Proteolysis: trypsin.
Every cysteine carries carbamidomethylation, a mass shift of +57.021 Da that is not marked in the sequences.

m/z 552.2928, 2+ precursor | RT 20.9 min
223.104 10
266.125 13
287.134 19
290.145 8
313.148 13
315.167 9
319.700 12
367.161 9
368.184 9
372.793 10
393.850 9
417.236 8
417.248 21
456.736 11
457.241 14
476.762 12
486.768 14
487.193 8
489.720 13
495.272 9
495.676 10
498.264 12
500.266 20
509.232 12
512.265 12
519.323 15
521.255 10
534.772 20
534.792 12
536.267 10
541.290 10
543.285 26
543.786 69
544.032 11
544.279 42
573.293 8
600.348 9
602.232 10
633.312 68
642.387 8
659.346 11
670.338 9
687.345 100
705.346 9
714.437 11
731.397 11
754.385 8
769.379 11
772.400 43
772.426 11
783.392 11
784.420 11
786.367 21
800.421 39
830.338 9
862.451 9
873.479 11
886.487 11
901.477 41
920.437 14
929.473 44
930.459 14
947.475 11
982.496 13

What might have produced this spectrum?
NSLRSEIER [high, 99%]

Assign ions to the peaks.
{"287.134": "y2-NH3", "315.167": "b3", "417.248": "y3", "486.768": "y8-NH3++", "495.272": "y8++", "543.285": "precursor-H2O++", "543.786": "precursor-NH3++", "633.312": "y5", "659.346": "a6", "687.345": "b6", "772.400": "y6-NH3", "783.392": "b7-NH3", "800.421": "b7", "901.477": "a8", "929.473": "b8"}

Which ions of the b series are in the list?
b3, b6, b7 and b8.

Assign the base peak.
m/z 687.345 is b6: the first 6 residues (NSLRSE), charge 1+.